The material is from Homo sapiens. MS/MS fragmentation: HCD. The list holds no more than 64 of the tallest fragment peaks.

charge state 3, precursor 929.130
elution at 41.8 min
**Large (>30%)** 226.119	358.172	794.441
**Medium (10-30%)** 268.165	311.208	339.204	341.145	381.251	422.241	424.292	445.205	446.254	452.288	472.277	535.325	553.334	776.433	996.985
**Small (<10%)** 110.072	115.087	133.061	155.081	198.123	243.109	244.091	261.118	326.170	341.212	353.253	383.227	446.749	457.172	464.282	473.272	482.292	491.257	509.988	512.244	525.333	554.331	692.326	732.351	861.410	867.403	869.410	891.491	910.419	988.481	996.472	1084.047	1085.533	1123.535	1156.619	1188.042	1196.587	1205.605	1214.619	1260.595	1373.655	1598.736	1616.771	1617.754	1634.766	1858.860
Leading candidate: APGLITPGSPPPAQQNQYVHISSSPQN (prob. 99%)
Modified residues: none
Monoisotopic mass: 2784.3831 Da
Share of listed intensity explained: 68%
From protein: Ataxin-1 (ATXN1, P54253)
Protein's organism: Homo sapiens
Explained peaks: {"110.072": "immonium H", "133.061": "y1", "155.081": "PG internal", "198.123": "a3", "226.119": "b3", "243.109": "y2-H2O", "244.091": "y2-NH3", "261.118": "y2", "268.165": "PGL internal", "311.208": "a4", "339.204": "b4", "341.145": "y3-NH3", "358.172": "y3", "381.251": "PGLI internal", "424.292": "a5", "445.205": "y4", "452.288": "b5", "535.325": "b6-H2O", "553.334": "b6", "732.351": "y7", "776.433": "b9-H2O", "794.441": "b9", "869.410": "y8", "891.491": "b10", "996.472": "y18++", "1156.619": "b13", "1205.605": "b24-H2O++", "1214.619": "b24++", "1373.655": "y12"}